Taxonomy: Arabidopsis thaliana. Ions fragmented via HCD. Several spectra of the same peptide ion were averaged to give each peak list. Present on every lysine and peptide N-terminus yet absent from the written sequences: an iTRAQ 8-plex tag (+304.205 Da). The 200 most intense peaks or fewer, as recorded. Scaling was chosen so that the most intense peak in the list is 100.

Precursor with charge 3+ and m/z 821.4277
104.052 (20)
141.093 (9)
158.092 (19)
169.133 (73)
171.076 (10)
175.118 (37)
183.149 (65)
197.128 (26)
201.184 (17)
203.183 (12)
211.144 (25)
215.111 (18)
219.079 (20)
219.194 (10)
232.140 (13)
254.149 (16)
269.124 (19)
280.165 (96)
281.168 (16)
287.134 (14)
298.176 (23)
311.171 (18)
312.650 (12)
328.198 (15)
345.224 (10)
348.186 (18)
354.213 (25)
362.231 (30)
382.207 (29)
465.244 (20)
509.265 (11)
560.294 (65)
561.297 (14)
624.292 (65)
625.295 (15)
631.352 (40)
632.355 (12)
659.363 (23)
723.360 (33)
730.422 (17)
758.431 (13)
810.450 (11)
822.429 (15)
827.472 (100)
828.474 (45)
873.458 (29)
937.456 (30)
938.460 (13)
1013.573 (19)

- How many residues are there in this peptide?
  Residues: 22.

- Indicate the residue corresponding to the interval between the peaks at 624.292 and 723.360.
  The interval measures 99.068 and matches valine (V), residue mass 99.068.

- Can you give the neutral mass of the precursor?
  2461.261 Da. Working: subtract the proton mass 1.00728 from the m/z, then multiply by 3.

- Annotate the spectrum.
  104.052 is Imm-M | 158.092 is y1-NH3+ | 169.133 is int. VP-CO | 175.118 is y1+ | 183.149 is int. PL-CO | 197.128 is int. VP | 211.144 is int. PL | 215.111 is y2-NH3+ | 232.140 is y2+ | 254.149 is int. PVG | 269.124 is int. GNP | 280.165 is int. PLS-H2O | 281.168 is int. PLS-H2O M+1 | 287.134 is int. GGAT | 298.176 is int. PLS | 311.171 is int. PVGG | 328.198 is y3-NH3+ | 345.224 is y3+ | 362.231 is b1+ | 382.207 is int. GNPL | 509.265 is b2+ | 560.294 is b3-CH4SO+ | 561.297 is b3-CH4SO+ M+1 | 624.292 is b3+ | 625.295 is b3+ M+1 | 631.352 is y7+ | 632.355 is y7+ M+1 | 659.363 is b4-CH4SO+ | 723.360 is b4+ | 730.422 is y8+ | 758.431 is b5-CH4SO+ | 810.450 is y9-NH3+ | 827.472 is y9+ | 828.474 is y9+ M+1 | 873.458 is b6-CH4SO+ | 937.456 is b6+ | 938.460 is b6+ M+1 | 1013.573 is y11+

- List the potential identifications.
  GM[+15.9949]DVVDMGNPLSVPVGGATLGR - confident, 99%